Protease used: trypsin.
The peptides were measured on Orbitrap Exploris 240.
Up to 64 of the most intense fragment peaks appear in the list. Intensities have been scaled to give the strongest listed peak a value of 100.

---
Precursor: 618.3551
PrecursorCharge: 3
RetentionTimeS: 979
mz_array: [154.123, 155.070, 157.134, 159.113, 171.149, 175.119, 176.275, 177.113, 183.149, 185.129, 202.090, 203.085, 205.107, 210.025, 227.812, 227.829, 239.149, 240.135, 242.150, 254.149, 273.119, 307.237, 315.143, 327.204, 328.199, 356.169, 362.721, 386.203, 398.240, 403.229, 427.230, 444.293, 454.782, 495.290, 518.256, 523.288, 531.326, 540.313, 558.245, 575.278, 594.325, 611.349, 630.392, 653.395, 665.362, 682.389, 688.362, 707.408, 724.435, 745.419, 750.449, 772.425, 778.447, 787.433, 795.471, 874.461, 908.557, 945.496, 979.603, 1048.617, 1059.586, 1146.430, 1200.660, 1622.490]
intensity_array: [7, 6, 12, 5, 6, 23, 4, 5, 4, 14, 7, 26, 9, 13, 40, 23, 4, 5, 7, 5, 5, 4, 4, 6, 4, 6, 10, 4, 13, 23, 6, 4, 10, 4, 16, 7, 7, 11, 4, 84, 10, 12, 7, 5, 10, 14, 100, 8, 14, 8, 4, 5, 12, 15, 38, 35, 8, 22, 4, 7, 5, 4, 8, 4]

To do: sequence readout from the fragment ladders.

A neutral mass of 1852.043 Da follows from the precursor at m/z 618.3551 with charge 3+.

From a start of water plus a proton (19.018), the y ions read from the C-terminal end:
y1 175.119: +156.101 = R
y3 403.229: +228.110 = perhaps D + L/I, or E + V, or M + P (order unknown)
y4 518.256: +115.027 = D
y5 575.278: +57.022 = G
y6 688.362: +113.084 = L/I
y7 787.433: +99.071 = V
y8 874.461: +87.028 = S
y9 945.496: +71.035 = A
y? 1200.660: +255.164 = perhaps R + V (order unknown)
From: last y ion; to: whole peptide (MH+); difference: 652.39 = a gap, not read here

b ions read from the N-terminal end; the starting point is a proton (1.007):
b2 185.129: +184.122 = perhaps A + L/I (order unknown)
b3 242.150: +57.021 = G
b? 540.313: +298.163 = a gap, not read here
b? 653.395: +113.082 = L/I
b? 724.435: +71.040 = A
b? 795.471: +71.036 = A
b? 908.557: +113.086 = L/I

Putting the steps together: [gap 184.122]G[gap 298.163]LAALASVLGD[gap 228.110]R. This is not a full sequence. Any L could be I.

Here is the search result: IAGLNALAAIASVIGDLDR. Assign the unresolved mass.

- IA: calculated 184.121, observed 184.122
- LNA: calculated 298.164, observed 298.163
- LD: calculated 228.111, observed 228.110
Its calculated mass is 1852.042 Da, and the precursor gives 1852.043.

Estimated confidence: 0.99
Matched peaks: 157.134 = a2 | 175.119 = y1 | 185.129 = b2 | 242.150 = b3 | 273.119 = y2-NH3 | 327.204 = int. ALAA | 386.203 = y3-NH3 | 403.229 = y3 | 518.256 = y4 | 523.288 = b6-NH3 | 540.313 = b6 | 575.278 = y5 | 653.395 = b7 | 688.362 = y6 | 707.408 = b8-NH3 | 724.435 = b8 | 778.447 = b9-NH3 | 787.433 = y7 | 795.471 = b9 | 874.461 = y8 | 908.557 = b10 | 945.496 = y9 | 1048.617 = b12-H2O | 1200.660 = y12